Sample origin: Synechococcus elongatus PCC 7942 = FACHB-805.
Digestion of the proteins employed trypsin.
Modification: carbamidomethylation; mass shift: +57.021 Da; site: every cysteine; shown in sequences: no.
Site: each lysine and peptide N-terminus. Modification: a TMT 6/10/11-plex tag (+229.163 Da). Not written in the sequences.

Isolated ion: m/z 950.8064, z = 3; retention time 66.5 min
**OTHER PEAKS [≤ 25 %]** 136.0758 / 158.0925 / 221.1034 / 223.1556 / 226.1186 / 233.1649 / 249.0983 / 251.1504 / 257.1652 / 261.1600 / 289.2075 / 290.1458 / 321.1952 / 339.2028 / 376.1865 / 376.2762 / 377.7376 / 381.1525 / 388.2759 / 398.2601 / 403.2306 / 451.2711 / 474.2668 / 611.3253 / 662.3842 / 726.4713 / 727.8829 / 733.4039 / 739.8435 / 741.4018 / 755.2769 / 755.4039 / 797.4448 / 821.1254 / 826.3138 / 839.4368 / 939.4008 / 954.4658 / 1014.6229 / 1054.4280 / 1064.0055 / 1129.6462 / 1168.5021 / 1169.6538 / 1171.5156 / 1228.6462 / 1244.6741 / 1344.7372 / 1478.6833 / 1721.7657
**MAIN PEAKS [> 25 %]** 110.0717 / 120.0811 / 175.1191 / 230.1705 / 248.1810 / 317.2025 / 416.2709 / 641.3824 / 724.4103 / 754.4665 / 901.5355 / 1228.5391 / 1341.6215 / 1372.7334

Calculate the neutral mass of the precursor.
By the relation M = (m/z − 1.00728) × 3, M is 2849.397 Da.

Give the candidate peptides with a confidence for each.
SVPQIFIDDQHIGGCDDLHALDR
How sure: 99%

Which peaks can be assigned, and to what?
{"110.0717": "Imm-H", "1228.5391": "y11", "416.2709": "b2", "641.3824": "b4", "754.4665": "b5", "175.1191": "y1", "230.1705": "intact tag", "1341.6215": "y12", "724.4103": "y6", "317.2025": "b1", "120.0811": "Imm-F", "901.5355": "b6", "1372.7334": "b10", "1244.6741": "b9", "388.2759": "a2", "839.4368": "y7", "226.1186": "internal-PQ", "474.2668": "y4", "1171.5156": "y10", "611.3253": "y5", "1129.6462": "b8", "339.2028": "internal-PQI", "223.1556": "internal-HI-CO", "1344.7372": "a10", "755.4039": "b11 2+", "1014.6229": "b7", "251.1504": "internal-HI", "1478.6833": "y13", "726.4713": "a5", "290.1458": "y2", "233.1649": "internal-IF-CO", "261.1600": "internal-IF", "158.0925": "y1-NH3", "739.8435": "y13 2+", "289.2075": "a1", "398.2601": "b2-H2O", "1064.0055": "b17 2+", "376.1865": "internal-FID", "954.4658": "y8", "1721.7657": "y15", "403.2306": "y3", "381.1525": "internal-DQH"}